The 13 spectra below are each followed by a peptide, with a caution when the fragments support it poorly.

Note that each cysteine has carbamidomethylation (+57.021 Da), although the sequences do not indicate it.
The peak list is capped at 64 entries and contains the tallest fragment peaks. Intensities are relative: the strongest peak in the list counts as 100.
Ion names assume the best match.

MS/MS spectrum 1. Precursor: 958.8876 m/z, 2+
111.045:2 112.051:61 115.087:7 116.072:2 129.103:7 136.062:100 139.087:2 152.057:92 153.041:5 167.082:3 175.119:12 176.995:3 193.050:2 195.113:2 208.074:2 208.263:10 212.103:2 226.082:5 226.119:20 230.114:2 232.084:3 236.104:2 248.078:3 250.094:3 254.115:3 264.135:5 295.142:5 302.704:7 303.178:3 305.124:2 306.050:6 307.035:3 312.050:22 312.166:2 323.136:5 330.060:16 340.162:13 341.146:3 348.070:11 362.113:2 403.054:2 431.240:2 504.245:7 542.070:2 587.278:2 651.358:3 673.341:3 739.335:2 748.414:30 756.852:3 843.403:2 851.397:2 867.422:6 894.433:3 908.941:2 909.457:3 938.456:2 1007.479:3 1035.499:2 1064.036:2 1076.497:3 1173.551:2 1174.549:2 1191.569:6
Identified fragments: 175.119 -> y1, 504.245 -> y9-H3PO4++, 867.422 -> y7, 1191.569 -> y11-H3PO4, 673.341 -> y5, 303.178 -> y2, 1007.479 -> y9-H3PO4, 431.240 -> y3, 938.456 -> y8
Sequence: [Acetyl]-MDPQNPSS[Phospho]AGHNQQQR
Confidence: 85%
Next best: [Acetyl]-MDPQNPS[Phospho]SAGHNQQQR (5%)
These differ only in where the modification sits.
Molecular formula: C72H114N27O31PS
Intensity explained: 8%

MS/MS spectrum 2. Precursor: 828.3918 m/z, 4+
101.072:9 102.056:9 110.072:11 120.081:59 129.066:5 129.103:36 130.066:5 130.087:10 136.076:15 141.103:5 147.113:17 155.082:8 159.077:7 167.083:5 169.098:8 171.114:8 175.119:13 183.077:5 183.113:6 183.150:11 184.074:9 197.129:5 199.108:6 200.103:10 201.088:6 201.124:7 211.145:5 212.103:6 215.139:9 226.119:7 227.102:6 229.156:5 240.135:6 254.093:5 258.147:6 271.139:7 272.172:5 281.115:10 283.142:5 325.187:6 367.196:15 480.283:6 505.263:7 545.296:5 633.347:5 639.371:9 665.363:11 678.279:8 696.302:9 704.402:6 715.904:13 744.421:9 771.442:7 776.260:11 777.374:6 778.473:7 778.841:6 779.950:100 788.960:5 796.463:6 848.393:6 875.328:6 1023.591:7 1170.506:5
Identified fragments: 129.103 -> y1-H2O, 147.113 -> y1, 367.196 -> b4-NH3, 200.103 -> b2, 130.087 -> y1-NH3, 101.072 -> a1, 102.056 -> immonium E, 271.139 -> b3, 505.263 -> y4, 258.147 -> y2-NH3, 704.402 -> y6, 633.347 -> y5, 183.077 -> b2-NH3
Sequence: QAALS[Phospho]WGATEGQAELKDEQAAEEIAKTEQK
Confidence: 40%
Next best: QAALSWGAT[Phospho]EGQAELKDEQAAEEIAKTEQK (20%)
These differ only in where the modification sits.

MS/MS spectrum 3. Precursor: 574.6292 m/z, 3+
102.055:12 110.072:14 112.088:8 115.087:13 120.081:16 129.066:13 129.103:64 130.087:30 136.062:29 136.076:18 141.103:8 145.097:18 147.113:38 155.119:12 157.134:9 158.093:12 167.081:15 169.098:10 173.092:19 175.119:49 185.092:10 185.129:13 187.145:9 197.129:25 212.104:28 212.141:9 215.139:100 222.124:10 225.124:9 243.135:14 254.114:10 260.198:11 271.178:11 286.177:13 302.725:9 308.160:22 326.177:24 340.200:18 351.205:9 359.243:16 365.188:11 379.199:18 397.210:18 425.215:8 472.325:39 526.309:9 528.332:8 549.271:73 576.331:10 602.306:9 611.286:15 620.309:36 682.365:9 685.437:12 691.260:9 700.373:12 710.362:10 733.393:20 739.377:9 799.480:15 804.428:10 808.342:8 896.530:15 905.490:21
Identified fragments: 175.119 -> y1, 472.325 -> y4, 359.243 -> y3, 896.530 -> y8, 799.480 -> y7, 158.093 -> y1-NH3, 685.437 -> y6, 271.178 -> y2-NH3, 576.331 -> y11-H3PO4++, 112.088 -> immonium R-NH3, 808.342 -> b7-H2O
Sequence: RQSTSS[Phospho]VPNNVIALR
Confidence: 55%
Next best: RQSTS[Phospho]SVPNNVIALR (30%); RQS[Phospho]TSSVPNNVIALR (5%); RQST[Phospho]SSVPNNVIALR (5%)
These differ only in where the modification sits.

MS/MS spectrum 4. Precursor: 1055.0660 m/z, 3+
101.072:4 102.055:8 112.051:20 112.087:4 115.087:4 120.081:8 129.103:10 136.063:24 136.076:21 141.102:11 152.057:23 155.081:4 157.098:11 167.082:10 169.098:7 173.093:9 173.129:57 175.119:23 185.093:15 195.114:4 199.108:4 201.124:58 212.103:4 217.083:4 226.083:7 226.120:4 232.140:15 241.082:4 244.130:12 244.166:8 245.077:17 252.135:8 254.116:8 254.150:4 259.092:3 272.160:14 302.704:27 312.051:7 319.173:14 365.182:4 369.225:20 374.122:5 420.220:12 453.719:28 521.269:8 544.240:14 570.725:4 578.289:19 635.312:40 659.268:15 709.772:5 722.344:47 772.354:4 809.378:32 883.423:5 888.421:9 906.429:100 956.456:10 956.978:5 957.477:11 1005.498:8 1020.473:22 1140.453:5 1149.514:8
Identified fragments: 906.429 -> y10, 201.124 -> b2, 173.129 -> a2, 722.344 -> y8, 635.312 -> y7, 809.378 -> y9, 453.719 -> y10++, 175.119 -> y1, 1020.473 -> y11, 136.076 -> immonium Y, 578.289 -> y6, 245.077 -> internal ED, 659.268 -> internal PPGYED, 185.093 -> internal PS, 232.140 -> y2, 272.160 -> b3, 544.240 -> internal PPGYE, 319.173 -> y3, 420.220 -> y4, 157.098 -> internal PS-CO, 141.102 -> internal AP-CO, 167.082 -> internal PS-H2O, 888.421 -> y10-H2O, 1149.514 -> y12, 102.055 -> immonium E, 244.166 -> a3, 521.269 -> y5, 252.135 -> y5-H2O++, 169.098 -> internal AP, 374.122 -> internal DEE, 241.082 -> internal EE-H2O, 155.081 -> internal PG, 254.150 -> b3-H2O, 112.087 -> immonium R-NH3, 212.103 -> internal NP, 217.083 -> internal ED-CO, 195.114 -> internal PP, 259.092 -> internal EE
Sequence: SIAPPGYEDLS[Phospho]DS[Phospho]DYDEENPSSGGTTSGR
Confidence: 30%
Next best: SIAPPGYEDLS[Phospho]DSDY[Phospho]DEENPSSGGTTSGR (20%); SIAPPGY[Phospho]EDLS[Phospho]DSDYDEENPSSGGTTSGR (20%); SIAPPGYEDLSDS[Phospho]DY[Phospho]DEENPSSGGTTSGR (10%)
These differ only in where the modification sits.

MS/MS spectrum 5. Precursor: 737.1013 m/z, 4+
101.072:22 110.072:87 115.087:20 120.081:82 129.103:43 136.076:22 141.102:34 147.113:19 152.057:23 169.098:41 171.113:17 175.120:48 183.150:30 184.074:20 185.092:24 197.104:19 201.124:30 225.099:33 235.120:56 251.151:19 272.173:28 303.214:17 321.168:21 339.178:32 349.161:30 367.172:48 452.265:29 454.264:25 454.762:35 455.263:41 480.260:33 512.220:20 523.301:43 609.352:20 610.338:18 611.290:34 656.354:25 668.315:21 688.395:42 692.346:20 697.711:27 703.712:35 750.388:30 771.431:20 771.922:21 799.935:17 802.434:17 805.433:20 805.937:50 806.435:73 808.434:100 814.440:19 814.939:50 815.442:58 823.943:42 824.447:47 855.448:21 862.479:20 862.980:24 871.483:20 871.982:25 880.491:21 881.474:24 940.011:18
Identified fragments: 808.434 -> y8, 110.072 -> immonium H, 175.120 -> y1, 367.172 -> internal HQT, 523.301 -> y5, 611.290 -> b6-H3PO4, 480.260 -> internal HQTL, 750.388 -> y14++, 349.161 -> internal HQT-H2O, 272.173 -> y2, 101.072 -> immonium Q, 668.315 -> b7-H3PO4, 855.448 -> y16++, 512.220 -> b5-H3PO4, 197.104 -> b2-NH3, 610.338 -> y6
Sequence: GRDNS[Phospho]VGSQSPAPLPHQTLDPTSPPGPR
Confidence: 80%
Next best: GRDNSVGSQS[Phospho]PAPLPHQTLDPTSPPGPR (5%)
These differ only in where the modification sits.

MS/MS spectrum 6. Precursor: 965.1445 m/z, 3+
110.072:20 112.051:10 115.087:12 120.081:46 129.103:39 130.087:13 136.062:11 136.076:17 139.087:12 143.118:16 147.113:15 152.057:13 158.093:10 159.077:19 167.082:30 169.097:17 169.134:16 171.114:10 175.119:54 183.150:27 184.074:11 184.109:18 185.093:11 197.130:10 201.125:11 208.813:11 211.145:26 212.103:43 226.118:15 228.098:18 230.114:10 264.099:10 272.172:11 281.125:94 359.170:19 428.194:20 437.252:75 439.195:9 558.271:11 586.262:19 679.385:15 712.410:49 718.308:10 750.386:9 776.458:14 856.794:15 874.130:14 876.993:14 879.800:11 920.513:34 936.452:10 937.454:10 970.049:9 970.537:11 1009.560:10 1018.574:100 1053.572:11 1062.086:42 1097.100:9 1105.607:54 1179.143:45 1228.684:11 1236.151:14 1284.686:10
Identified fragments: 1018.574 -> y18++, 437.252 -> y3, 175.119 -> y1, 1105.607 -> y20++, 712.410 -> y12++, 120.081 -> immonium F, 1179.143 -> y21++, 212.103 -> internal PN, 1062.086 -> y19++, 920.513 -> y16++, 167.082 -> internal SP-H2O, 183.150 -> internal PL-CO, 211.145 -> internal PL, 159.077 -> b2, 586.262 -> b6-H3PO4, 359.170 -> internal PNF, 228.098 -> b3-H3PO4, 184.109 -> internal PN-CO, 136.076 -> immonium Y, 169.134 -> internal PV-CO, 856.794 -> y23+++, 776.458 -> y13++, 1236.151 -> y22++, 876.993 -> y15++, 185.093 -> internal SP, 1053.572 -> y19-NH3++, 197.130 -> internal PV, 1284.686 -> y23++, 158.093 -> y1-NH3, 937.454 -> b18-NH3++, 1009.560 -> y18-H2O++, 970.049 -> y17++, 1097.100 -> y20-NH3++, 439.195 -> b5-H3PO4, 750.386 -> y6
Sequence: SAS[Phospho]PNFSSPVSSNKPLPLPRPTDVYR
Confidence: 95%
Molecular formula: C125H198N35O42P
Intensity explained: 66%

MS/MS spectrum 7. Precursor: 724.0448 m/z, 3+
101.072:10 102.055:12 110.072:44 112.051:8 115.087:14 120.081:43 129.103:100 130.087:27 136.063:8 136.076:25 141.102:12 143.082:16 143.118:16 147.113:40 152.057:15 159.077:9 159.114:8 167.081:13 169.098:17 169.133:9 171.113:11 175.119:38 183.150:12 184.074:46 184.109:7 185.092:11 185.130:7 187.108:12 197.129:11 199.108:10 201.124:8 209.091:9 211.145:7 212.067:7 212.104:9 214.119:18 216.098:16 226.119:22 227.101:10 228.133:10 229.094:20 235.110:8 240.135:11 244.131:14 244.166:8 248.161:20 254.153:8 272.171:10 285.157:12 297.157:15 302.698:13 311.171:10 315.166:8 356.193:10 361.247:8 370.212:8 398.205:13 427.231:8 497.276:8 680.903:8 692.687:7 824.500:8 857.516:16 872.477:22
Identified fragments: 129.103 -> y1-H2O, 110.072 -> immonium H, 147.113 -> y1, 130.087 -> y1-NH3, 226.119 -> b2-H2O, 248.161 -> y2, 857.516 -> y8, 297.157 -> b3-H2O, 244.131 -> b2, 398.205 -> b4-H2O, 227.101 -> b2-NH3, 315.166 -> b3, 254.153 -> internal PVG, 497.276 -> internal PSNVV, 680.903 -> y13++, 361.247 -> y3
Sequence: DKATGAS[Phospho]VPVGIHPSNVVITK
Confidence: 75%
Next best: DKAT[Phospho]GASVPVGIHPSNVVITK (15%)
These differ only in where the modification sits.

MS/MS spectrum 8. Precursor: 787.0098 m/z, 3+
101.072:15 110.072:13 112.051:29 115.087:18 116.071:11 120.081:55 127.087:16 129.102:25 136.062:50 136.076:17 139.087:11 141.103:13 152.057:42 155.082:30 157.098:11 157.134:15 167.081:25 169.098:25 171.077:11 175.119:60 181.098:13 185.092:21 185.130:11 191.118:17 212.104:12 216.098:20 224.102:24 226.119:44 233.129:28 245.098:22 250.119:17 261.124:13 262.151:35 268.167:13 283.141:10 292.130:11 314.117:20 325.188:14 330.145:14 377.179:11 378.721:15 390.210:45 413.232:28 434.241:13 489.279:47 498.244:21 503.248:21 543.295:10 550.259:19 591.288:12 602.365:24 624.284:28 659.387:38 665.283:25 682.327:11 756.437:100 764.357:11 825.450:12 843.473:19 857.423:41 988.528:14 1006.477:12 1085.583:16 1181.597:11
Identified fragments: 756.437 -> y7, 175.119 -> y1, 489.279 -> y4, 390.210 -> y3, 659.387 -> y6, 413.232 -> y8-H3PO4++, 602.365 -> y5, 498.244 -> b5-H3PO4, 136.076 -> immonium Y, 1085.583 -> y10-H3PO4, 378.721 -> y7++, 101.072 -> immonium Q, 157.134 -> a2, 988.528 -> y9-H3PO4, 268.167 -> internal PGL, 212.104 -> internal GGP, 825.450 -> y8-H3PO4, 185.130 -> b2, 682.327 -> b7-H3PO4, 543.295 -> y10-H3PO4++, 283.141 -> internal PAN
Sequence: AIS[Phospho]PM[Oxidation]PSPANGGPYS[Phospho]PGLVSQR
Confidence: 75%
Next best: AISPM[Oxidation]PS[Phospho]PANGGPYS[Phospho]PGLVSQR (25%)
These differ only in where the modification sits.

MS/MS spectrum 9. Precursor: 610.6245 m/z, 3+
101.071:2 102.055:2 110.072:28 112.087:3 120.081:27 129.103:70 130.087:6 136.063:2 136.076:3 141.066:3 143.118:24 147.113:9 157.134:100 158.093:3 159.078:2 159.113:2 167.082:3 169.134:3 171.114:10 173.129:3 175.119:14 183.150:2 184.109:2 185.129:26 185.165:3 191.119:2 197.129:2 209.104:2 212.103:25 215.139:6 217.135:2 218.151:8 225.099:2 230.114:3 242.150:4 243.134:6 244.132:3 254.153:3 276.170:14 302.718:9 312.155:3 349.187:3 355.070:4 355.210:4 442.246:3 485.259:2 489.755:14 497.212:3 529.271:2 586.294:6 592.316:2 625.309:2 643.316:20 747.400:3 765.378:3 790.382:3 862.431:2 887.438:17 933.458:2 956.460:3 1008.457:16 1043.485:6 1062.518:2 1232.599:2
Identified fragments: 157.134 -> a2, 129.103 -> y1-H2O, 110.072 -> immonium H, 120.081 -> immonium F, 185.129 -> b2, 212.103 -> internal GTA-H2O, 143.118 -> internal LG-CO, 643.316 -> y7, 887.438 -> y9, 276.170 -> internal FK, 171.114 -> internal LG, 147.113 -> y1, 218.151 -> y2, 1043.485 -> y11-H3PO4, 130.087 -> y1-NH3, 586.294 -> y6, 355.210 -> y3, 242.150 -> b3, 790.382 -> y8, 230.114 -> internal GTA, 442.246 -> y4, 956.460 -> y10-H3PO4, 141.066 -> internal GT-H2O, 159.078 -> internal GT, 625.309 -> y7-H2O, 529.271 -> y5, 209.104 -> internal HA, 225.099 -> internal SH
Sequence: ALGTAFKSS[Phospho]PFGGSSHAK
Confidence: 85%
Next best: ALGTAFKS[Phospho]SPFGGSSHAK (10%)
These differ only in where the modification sits.
Molecular formula: C78H121N22O27P
Intensity explained: 75%

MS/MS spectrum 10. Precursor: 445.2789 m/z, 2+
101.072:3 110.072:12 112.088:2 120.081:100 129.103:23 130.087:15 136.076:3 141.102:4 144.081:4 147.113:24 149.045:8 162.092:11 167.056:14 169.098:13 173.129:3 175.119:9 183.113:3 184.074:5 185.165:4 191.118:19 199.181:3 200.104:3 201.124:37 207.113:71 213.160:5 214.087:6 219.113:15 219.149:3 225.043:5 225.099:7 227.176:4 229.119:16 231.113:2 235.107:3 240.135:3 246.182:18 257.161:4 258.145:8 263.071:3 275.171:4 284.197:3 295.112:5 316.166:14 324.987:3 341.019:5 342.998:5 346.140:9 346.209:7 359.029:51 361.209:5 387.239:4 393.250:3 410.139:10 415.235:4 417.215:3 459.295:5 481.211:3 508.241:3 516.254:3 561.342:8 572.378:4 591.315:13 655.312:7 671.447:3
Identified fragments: 120.081 -> immonium F, 147.113 -> y1, 129.103 -> y1-H2O, 191.118 -> a2, 219.113 -> b2, 130.087 -> y1-NH3, 258.145 -> y2-NH3, 346.209 -> y3, 459.295 -> y4, 572.378 -> y5, 257.161 -> y2-H2O, 275.171 -> y2, 671.447 -> y6, 284.197 -> internal AVL, 101.072 -> immonium Q
Sequence: FAVLLAQK
Confidence: 99%
Molecular formula: C43H72N10O10
Intensity explained: 35%

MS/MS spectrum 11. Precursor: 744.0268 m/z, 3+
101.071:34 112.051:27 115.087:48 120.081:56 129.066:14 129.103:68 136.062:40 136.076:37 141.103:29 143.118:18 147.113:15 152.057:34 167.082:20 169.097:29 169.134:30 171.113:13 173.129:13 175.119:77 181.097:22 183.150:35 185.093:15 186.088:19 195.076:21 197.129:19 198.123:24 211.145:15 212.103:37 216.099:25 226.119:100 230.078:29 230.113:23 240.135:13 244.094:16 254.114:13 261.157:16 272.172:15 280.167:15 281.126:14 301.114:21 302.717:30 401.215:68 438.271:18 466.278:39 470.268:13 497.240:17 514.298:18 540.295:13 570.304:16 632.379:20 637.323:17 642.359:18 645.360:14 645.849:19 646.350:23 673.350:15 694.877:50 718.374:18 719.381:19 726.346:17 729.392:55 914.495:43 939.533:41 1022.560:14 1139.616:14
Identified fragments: 694.877 -> y13-H2O++, 914.495 -> y8, 101.071 -> immonium Q, 646.350 -> y12-NH3++ M+1, 301.114 -> b3, 645.849 -> y12-NH3++, 186.088 -> b2, 718.374 -> y6, 497.240 -> b5-H3PO4, 726.346 -> b7-H3PO4, 261.157 -> y2, 570.304 -> y10++, 1139.616 -> y10
Sequence: GQDT[Phospho]ITQVPAPQPVTLNEKN
Confidence: 50%
Next best: GQDTIT[Phospho]QVPAPQPVTLNEKN (35%)
These differ only in where the modification sits.

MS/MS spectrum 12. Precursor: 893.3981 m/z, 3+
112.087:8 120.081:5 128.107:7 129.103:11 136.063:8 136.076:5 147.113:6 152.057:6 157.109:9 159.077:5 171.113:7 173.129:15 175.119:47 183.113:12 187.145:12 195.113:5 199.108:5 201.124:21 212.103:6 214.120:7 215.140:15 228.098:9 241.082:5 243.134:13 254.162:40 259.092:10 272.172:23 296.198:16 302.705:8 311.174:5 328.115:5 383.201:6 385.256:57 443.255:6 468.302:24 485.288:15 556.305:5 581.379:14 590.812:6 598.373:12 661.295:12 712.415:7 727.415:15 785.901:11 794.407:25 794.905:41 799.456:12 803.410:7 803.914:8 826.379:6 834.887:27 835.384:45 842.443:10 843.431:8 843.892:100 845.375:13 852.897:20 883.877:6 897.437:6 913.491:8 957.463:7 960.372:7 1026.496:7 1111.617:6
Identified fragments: 385.256 -> y3, 175.119 -> y1, 468.302 -> y4-H3PO4, 201.124 -> b2, 296.198 -> b3-H2O, 173.129 -> a2, 581.379 -> y5-H3PO4, 799.456 -> y7-H3PO4, 183.113 -> b2-H2O, 157.109 -> y1-H2O, 913.491 -> y8-H3PO4, 112.087 -> immonium R-NH3, 712.415 -> y6-H3PO4, 957.463 -> b10-H2O, 897.437 -> y7, 443.255 -> b4, 556.305 -> y10-H3PO4++
Sequence: VTIEESASSAVNGGS[Phospho]PTNSMLT[Phospho]PIR
Confidence: 65%
Next best: VTIEES[Phospho]ASSAVNGGSPTNSMLT[Phospho]PIR (10%); VTIEESAS[Phospho]SAVNGGSPTNSMLT[Phospho]PIR (5%)
These differ only in where the modification sits.

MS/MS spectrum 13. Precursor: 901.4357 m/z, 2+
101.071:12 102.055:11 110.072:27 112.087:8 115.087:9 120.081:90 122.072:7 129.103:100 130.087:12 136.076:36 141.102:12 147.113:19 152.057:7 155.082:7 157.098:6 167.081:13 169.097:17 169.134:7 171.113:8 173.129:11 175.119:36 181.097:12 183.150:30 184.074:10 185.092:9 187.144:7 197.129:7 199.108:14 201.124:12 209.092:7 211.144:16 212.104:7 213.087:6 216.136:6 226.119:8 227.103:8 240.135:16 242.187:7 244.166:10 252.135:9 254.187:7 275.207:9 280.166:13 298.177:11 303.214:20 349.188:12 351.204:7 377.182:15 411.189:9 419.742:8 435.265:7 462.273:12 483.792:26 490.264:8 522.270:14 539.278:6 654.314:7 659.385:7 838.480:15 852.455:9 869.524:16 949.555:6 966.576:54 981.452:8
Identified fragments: 129.103 -> y1-H2O, 120.081 -> immonium F, 147.113 -> y1, 838.480 -> b8-H3PO4, 130.087 -> y1-NH3, 102.055 -> immonium E, 275.207 -> y2, 852.455 -> precursor-H3PO4++, 419.742 -> b8-H3PO4++, 981.452 -> y8, 242.187 -> b2
Sequence: KIS[Phospho]ADLIDFDEAEKK
Confidence: 90%
Molecular formula: C76H125N18O30P
Intensity explained: 30%

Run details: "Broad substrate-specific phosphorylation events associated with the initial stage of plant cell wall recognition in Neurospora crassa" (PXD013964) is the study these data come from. Source species: Neurospora crassa. Peptides were produced with trypsin as the protease. Acquisition instrument: Q Exactive.